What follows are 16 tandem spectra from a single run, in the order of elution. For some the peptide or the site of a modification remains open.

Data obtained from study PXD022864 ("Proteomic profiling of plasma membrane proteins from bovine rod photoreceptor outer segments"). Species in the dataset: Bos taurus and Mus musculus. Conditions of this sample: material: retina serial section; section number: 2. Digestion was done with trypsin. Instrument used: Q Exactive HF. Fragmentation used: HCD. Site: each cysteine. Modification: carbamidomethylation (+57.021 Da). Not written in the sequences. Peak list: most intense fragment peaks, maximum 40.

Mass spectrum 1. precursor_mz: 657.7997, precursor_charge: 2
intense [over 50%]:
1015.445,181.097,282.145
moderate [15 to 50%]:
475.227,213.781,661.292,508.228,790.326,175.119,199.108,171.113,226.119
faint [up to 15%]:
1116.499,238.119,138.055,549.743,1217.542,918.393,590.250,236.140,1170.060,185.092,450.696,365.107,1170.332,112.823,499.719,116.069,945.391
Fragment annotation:
y(1) 175.119
y(4) 475.227
y(5) 590.250
y(6) 661.292
y(7) 790.326
y(8) 918.393
y(9) 1015.445
y(9)^2 508.228
y(10) 1116.499
y(11) 1217.542
b(2) 199.108
y(8)-H2O^2 450.696
y(9)-NH3^2 499.719
y(10)-H2O^2 549.743
b(2)-H2O 181.097
b(3)-H2O 282.145
a(2) 171.113
internal-PQ 226.119
Interpretation: PTTPQEADGQDR
Confidence: firm
Molecular formula: C52H83N17O23; Calculated monoisotopic mass: 1313.5848 Da; Precursor error: +0.1 ppm; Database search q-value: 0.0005; Source protein: Cyclic nucleotide-gated channel beta-1 (Cngb1, E1AZ71); Observed mass: 1313.585 Da; Peptide ends: one end was not made by the enzyme; Order taken from the database: G9-D11

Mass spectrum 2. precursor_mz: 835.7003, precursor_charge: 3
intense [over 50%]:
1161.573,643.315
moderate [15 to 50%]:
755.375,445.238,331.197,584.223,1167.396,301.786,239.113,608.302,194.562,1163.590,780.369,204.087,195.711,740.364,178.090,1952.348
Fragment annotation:
y(5) 643.315
y(6) 780.369
y(10) 1161.573
b(2) 239.113
Interpretation: HTTDEPCESASQPGINHPENQR with an M+1 precursor
Confidence: tentative
Observed mass: 2504.079 Da (M+1 peak)

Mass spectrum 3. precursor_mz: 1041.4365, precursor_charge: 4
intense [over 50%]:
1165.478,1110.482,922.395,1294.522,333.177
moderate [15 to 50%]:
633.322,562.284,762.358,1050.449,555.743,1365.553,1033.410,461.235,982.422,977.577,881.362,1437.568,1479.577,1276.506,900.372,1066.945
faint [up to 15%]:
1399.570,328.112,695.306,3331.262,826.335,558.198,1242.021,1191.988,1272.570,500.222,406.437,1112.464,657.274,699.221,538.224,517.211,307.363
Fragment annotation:
y(3) 333.177
y(4) 461.235
y(5) 562.284
y(6) 633.322
y(7) 762.358
y(8) 922.395
y(9) 1050.449
y(10) 1165.478
y(11) 1294.522
y(12) 1365.553
b(6) 695.306
b(8) 881.362
b(9) 982.422
b(10) 1110.482
b(10)^2 555.743
b(13) 1437.568
b(23)^2 1242.021
y(9)-NH3 1033.410
y(9)-NH3^2 517.211
y(11)-H2O 1276.506
internal-PDD 328.112
internal-PDDTEV 657.274
Interpretation: DKHEGQGETQPDDTEVKDGEGETEANAEDQCEATQGEK with an M+1 precursor
Confidence: good
Molecular formula: C163H253N49O77S; Calculated monoisotopic mass: 4160.7109 Da; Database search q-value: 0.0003; Source protein: Sodium/potassium/calcium exchanger 1 (Slc24a1, Q91WD8); Observed mass: 4161.717 Da (M+1 peak); Order taken from the database: D1-Q6, G7-E8, P11-D13, T14-T23, E24-N26, G36-K38

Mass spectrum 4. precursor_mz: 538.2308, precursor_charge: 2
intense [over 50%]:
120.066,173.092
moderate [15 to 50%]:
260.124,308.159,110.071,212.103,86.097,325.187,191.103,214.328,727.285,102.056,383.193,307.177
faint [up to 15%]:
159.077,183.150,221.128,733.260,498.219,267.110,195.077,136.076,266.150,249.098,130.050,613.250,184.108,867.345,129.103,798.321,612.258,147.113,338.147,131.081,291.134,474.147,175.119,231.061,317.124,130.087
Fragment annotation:
y(1) 120.066
y(2) 191.103
b(2) 212.103
b(3) 325.187
b(6) 612.258
b(7) 727.285
b(8) 798.321
y(1)-H2O 102.056
y(2)-H2O 173.092
y(3)-H2O 260.124
y(8)-H2O 733.260
b(2)-NH3 195.077
b(3)-H2O 307.177
b(3)-NH3 308.159
b(9)-H2O 867.345
a(2) 184.108
internal-AS-CO 131.081
internal-AS 159.077
internal-DD 231.061
internal-PLGD 383.193
internal-PLGDD 498.219
internal-PLGDDD 613.250
immonium L/I 86.097
Interpretation: NPLGDDDASAT
Confidence: firm
Molecular formula: C42H66N12O21; Calculated monoisotopic mass: 1074.4465 Da; Precursor error: +0.5 ppm; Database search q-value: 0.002; Source protein: Rhodopsin (Rho, P15409); Observed mass: 1074.447 Da; Peptide ends: one end was not made by the enzyme; Order taken from the database: N1-P2, G4-D6

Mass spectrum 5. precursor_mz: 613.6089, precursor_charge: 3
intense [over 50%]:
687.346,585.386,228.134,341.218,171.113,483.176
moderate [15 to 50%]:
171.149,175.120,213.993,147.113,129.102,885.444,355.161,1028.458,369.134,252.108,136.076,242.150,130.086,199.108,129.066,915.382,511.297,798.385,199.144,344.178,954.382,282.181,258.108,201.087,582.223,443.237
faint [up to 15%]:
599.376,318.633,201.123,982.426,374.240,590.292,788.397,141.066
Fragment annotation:
y(1) 147.113
y(4) 590.292
y(5) 687.346
y(5)^2 344.178
y(6) 788.397
y(7) 885.444
b(3) 369.134
b(4) 483.176
b(9) 954.382
y(1)-H2O 129.102
y(1)-NH3 130.086
y(3)-H2O 443.237
internal-PEQ 355.161
Interpretation: CAHNPTGTDPTPEQWK
Confidence: good
Molecular formula: C78H115N23O27S; Calculated monoisotopic mass: 1837.8053 Da; Precursor error: -0.3 ppm; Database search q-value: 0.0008; Observed mass: 1837.805 Da; Peptide ends: one end was not made by the enzyme; Order taken from the database: C1-H3, P5-D9, E13-W15

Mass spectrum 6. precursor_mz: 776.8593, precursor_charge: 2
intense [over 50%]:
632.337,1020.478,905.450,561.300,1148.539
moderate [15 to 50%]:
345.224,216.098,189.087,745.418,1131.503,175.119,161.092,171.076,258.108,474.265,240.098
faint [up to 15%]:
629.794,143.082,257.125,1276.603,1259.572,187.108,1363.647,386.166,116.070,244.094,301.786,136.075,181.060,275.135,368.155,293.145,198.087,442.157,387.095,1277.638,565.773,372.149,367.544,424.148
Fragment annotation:
y(1) 175.119
y(3) 345.224
y(4) 474.265
y(5) 561.300
y(6) 632.337
y(7) 745.418
y(8) 905.450
y(9) 1020.478
y(10) 1148.539
y(11) 1276.603
b(2) 189.087
y(10)-NH3 1131.503
y(10)-H2O^2 565.773
y(11)-NH3 1259.572
y(11)-H2O^2 629.794
b(2)-H2O 171.076
b(3)-H2O 258.108
b(4)-H2O 386.166
a(2) 161.092
internal-SQ-H2O 198.087
internal-SQ 216.098
internal-QD 244.094
internal-QQ 257.125
internal-QQD 372.149
Interpretation: STSQQDCLASEGLR with an M+1 precursor
Confidence: firm
Molecular formula: C60H102N20O26S; Calculated monoisotopic mass: 1550.6995 Da; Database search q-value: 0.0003; Source protein: Tectonic-1 (Tctn1, Q8BZ64); Observed mass: 1551.704 Da (M+1 peak); Order taken from the database: S1-T2, G12-L13

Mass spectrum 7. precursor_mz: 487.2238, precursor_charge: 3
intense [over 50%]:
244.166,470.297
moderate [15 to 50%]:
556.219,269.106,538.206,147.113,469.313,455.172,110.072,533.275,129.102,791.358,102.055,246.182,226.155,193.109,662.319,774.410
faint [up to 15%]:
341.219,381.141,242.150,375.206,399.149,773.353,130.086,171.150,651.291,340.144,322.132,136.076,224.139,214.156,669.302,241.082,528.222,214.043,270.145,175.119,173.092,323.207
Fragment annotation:
y(1) 147.113
y(2) 244.166
y(3) 375.206
y(5) 533.275
y(6) 662.319
y(7) 791.358
b(2) 269.106
b(3) 340.144
b(4) 455.172
b(5) 556.219
b(6) 669.302
y(1)-H2O 129.102
y(1)-NH3 130.086
y(2)-H2O 226.155
y(7)-H2O 773.353
b(3)-H2O 322.132
b(5)-H2O 538.206
b(6)-H2O 651.291
a(5) 528.222
immonium E 102.055
immonium H 110.072
Interpretation: HMADTIEEGTMPK
Confidence: firm
Molecular formula: C60H98N16O22S2; Calculated monoisotopic mass: 1458.6483 Da; Precursor error: +0.9 ppm; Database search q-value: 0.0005; Observed mass: 1458.650 Da; Peptide ends: one end was not made by the enzyme; Order taken from the database: H1-M2, G9-T10

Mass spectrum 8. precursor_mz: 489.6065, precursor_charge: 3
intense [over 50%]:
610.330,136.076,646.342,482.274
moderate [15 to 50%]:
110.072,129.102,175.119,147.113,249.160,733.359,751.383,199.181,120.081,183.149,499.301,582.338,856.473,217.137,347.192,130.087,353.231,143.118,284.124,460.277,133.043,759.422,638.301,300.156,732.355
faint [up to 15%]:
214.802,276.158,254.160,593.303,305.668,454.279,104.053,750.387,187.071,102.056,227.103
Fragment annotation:
y(1) 147.113
y(2) 276.158
y(3) 347.192
y(4) 460.277
y(6) 646.342
y(7) 759.422
y(8) 856.473
b(2) 254.160
b(3) 353.231
b(4) 482.274
b(5) 610.330
b(5)^2 305.668
y(1)-H2O 129.102
y(1)-NH3 130.087
b(5)-NH3 593.303
a(4) 454.279
a(5) 582.338
internal-GE 187.071
internal-LGE 300.156
immonium E 102.056
Interpretation: RPVEQPLGEIAEK with an M+1 precursor
Confidence: firm
Molecular formula: C64H108N18O21; Calculated monoisotopic mass: 1464.7936 Da; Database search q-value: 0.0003; Source protein: Gap junction alpha-8 protein (Gja8, P28236); Observed mass: 1465.798 Da (M+1 peak); Order taken from the database: R1-P2, G8-E9

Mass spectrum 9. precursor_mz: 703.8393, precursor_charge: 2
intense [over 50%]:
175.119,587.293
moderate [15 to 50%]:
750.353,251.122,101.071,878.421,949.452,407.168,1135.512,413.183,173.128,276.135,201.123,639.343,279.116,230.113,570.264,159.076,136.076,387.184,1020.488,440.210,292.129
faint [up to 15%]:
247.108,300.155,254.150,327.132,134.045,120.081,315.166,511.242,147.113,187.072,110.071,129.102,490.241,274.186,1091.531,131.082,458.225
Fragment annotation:
y(1) 175.119
y(3) 490.241
y(4) 587.293
y(5) 750.353
y(6) 878.421
y(7) 949.452
y(8) 1020.488
y(9) 1135.512
b(2) 159.076
b(4) 387.184
b(5) 458.225
y(4)-NH3 570.264
b(3)-H2O 254.150
b(5)-H2O 440.210
a(2) 131.082
internal-SL-CO 173.128
internal-DA 187.072
internal-SL 201.123
internal-QY 292.129
internal-LDA 300.155
internal-PPW[Dioxidation] 413.183
immonium Q 101.071
immonium Y 136.076
Interpretation: ASLDAAQYPPW[Dioxidation]R
Confidence: good
Molecular formula: C63H91N17O20; Calculated monoisotopic mass: 1405.6626 Da; Precursor error: +1.0 ppm; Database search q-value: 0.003; Source protein: Rod outer segment membrane protein 1 (Rom1, P32958); Observed mass: 1405.664 Da; Order taken from the database: A1-S2, P10-W11

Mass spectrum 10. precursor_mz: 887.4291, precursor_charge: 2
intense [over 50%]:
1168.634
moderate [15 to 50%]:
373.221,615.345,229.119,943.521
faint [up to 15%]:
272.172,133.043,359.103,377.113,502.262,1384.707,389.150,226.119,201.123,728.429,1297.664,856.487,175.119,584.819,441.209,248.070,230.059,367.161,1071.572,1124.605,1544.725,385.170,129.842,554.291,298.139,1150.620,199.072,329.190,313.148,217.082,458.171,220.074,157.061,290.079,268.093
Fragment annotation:
y(1) 175.119
y(2) 272.172
y(3) 373.221
y(4) 502.262
y(5) 615.345
y(6) 728.429
y(7) 856.487
y(8) 943.521
y(9) 1071.572
y(10) 1168.634
y(10)^2 584.819
y(11) 1297.664
y(12) 1384.707
y(13) 1544.725
b(2) 229.119
b(3) 389.150
y(10)-H2O 1150.620
b(4)-H2O 458.171
a(2) 201.123
internal-SE-H2O 199.072
internal-SE 217.082
internal-CS-CO 220.074
internal-PQ 226.119
internal-CS-H2O 230.059
internal-CS 248.070
internal-EC 290.079
internal-PQS 313.148
internal-ECS-H2O 359.103
internal-ECS 377.113
internal-PQSQ 441.209
internal-PQSQI 554.291
immonium C(cam) 133.043
Interpretation: VECSEPQSQILETPR with an M+1 precursor
Confidence: firm
Molecular formula: C73H121N21O28S; Calculated monoisotopic mass: 1771.8411 Da; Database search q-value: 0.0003; Source protein: Ankyrin repeat domain-containing protein 33B (Ankrd33b, Q3U0L2); Observed mass: 1772.844 Da (M+1 peak); Order taken from the database: V1-E2

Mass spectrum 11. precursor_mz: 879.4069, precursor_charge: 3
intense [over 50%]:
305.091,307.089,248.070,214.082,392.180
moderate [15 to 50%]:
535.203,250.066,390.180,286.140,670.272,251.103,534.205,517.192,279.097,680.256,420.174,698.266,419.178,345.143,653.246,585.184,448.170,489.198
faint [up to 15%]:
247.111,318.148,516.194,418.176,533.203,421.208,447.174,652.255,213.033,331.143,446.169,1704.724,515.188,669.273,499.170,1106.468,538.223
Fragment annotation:
y(9) 1106.468
y(15) 1704.724
b(2) 247.111
b(3) 318.148
Interpretation: VM[Oxidation]ALGDLSKPSEDAVEENEQQDSK with an M+1 precursor
Confidence: tentative
Observed mass: 2635.199 Da (M+1 peak)

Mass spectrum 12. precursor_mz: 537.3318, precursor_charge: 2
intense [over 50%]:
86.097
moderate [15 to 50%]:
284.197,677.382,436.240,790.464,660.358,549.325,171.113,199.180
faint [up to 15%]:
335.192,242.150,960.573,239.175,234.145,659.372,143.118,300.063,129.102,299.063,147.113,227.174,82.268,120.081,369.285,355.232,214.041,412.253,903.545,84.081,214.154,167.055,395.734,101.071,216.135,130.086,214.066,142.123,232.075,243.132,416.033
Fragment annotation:
y(1) 147.113
y(2) 234.145
y(3) 335.192
y(4) 436.240
y(5) 549.325
y(6) 677.382
y(7) 790.464
y(7)^2 395.734
y(8) 903.545
y(9) 960.573
b(2) 171.113
b(3) 284.197
y(1)-H2O 129.102
y(1)-NH3 130.086
y(2)-H2O 216.135
y(6)-H2O 659.372
y(6)-NH3 660.358
a(2) 143.118
internal-LI-CO 199.180
internal-IQ-CO 214.154
internal-LI 227.174
internal-IQ 242.150
internal-LIQ 355.232
internal-GLIQ 412.253
immonium K-NH3 84.081
immonium L/I 86.097
immonium Q 101.071
Interpretation: LGLIQITTSK
Confidence: firm
Molecular formula: C48H88N12O15; Calculated monoisotopic mass: 1072.6492 Da; Precursor error: -0.2 ppm; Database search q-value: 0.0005; Observed mass: 1072.649 Da; Order taken from the database: none

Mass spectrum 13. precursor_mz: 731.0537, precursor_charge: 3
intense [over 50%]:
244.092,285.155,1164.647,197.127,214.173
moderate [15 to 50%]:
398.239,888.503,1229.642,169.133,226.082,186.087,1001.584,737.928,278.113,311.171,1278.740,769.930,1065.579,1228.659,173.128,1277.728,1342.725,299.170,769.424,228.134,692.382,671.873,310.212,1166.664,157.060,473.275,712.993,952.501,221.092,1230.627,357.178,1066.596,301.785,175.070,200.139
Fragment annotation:
y(5) 692.382
y(7) 952.501
y(8) 1065.579
y(9) 1228.659
y(12)^2 769.424
b(2) 175.070
y(7)-CH4SO 888.503
y(8)-CH4SO 1001.584
y(9)-CH4SO 1164.647
y(10)-CH4SO 1277.728
b(2)-H2O 157.060
b(3)-H2O 244.092
b(4)-H2O 357.178
internal-PVI 310.212
internal-NPV 311.171
internal-PVIY 473.275
y(12)^2 isotope 769.930
y(10)-CH4SO isotope 1278.740
Interpretation: SSSIYNPVIYIM[Oxidation]LNKQFR with an M+2 precursor
Confidence: good
Molecular formula: C100H157N25O28S; Calculated monoisotopic mass: 2188.1351 Da; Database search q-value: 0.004; Source protein: Rhodopsin (Rho, P15409); Observed mass: 2190.139 Da (M+2 peak); Order taken from the database: S3-N6, P7-I9, M12-L13, N14-R18

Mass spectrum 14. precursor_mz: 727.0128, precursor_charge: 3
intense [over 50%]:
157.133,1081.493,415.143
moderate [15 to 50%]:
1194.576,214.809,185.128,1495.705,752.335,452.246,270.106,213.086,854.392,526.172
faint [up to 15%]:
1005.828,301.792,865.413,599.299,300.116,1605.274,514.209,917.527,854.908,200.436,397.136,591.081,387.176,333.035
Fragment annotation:
y(4) 452.246
y(6) 752.335
y(7) 865.413
y(9) 1081.493
y(10) 1194.576
y(13) 1495.705
y(15)^2 854.392
b(2) 185.128
a(2) 157.133
internal-PD 213.086
internal-PDS 300.116
internal-PDSD 415.143
internal-PDSDV 514.209
Interpretation: AIGTEPDSDVLSEIM[Oxidation]H[Oxidation]SFAK
Confidence: tentative
Observed mass: 2178.017 Da

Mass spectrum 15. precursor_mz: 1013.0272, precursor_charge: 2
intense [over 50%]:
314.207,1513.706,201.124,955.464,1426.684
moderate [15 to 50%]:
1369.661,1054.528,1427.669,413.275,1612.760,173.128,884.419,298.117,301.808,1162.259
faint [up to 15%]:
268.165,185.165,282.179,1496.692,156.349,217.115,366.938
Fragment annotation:
y(7) 884.419
y(8) 955.464
y(9) 1054.528
y(11) 1369.661
y(12) 1426.684
y(13) 1513.706
y(14) 1612.760
b(2) 201.124
b(3) 314.207
b(4) 413.275
y(13)-NH3 1496.692
a(2) 173.128
Interpretation: SLIVVSGPW[Dioxidation]VAFEQSAFR
Confidence: good
Molecular formula: C94H141N23O27; Calculated monoisotopic mass: 2024.0367 Da; Precursor error: +1.5 ppm; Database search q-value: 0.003; Source protein: Beta-crystallin B1 (Crybb1, Q9WVJ5); Observed mass: 2024.040 Da; Order taken from the database: S1-L2, P8-W9, F12-R18

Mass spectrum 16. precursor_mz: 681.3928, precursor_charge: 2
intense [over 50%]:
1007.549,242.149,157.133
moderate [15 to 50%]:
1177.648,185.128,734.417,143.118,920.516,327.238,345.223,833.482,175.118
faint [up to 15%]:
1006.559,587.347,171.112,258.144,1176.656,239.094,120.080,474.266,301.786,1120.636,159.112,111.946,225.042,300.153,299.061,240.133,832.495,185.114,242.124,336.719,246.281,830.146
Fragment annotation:
y(1) 175.118
y(3) 345.223
y(4) 474.266
y(5) 587.347
y(6) 734.417
y(7) 833.482
y(8) 920.516
y(9) 1007.549
y(10) 1120.636
y(11) 1177.648
b(2) 185.128
b(3) 242.149
a(2) 157.133
internal-LG-CO 143.118
internal-LG 171.112
internal-GIS-H2O 240.133
internal-GIS 258.144
internal-LQ[Deamidated]G 300.153
immonium F 120.080
Interpretation: ALGISSVFLQ[Deamidated]GLR
Confidence: firm
Molecular formula: C62H104N16O18; Calculated monoisotopic mass: 1360.7715 Da; Precursor error: -0.3 ppm; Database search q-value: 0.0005; Observed mass: 1360.771 Da; Order taken from the database: A1-L2, G11-L12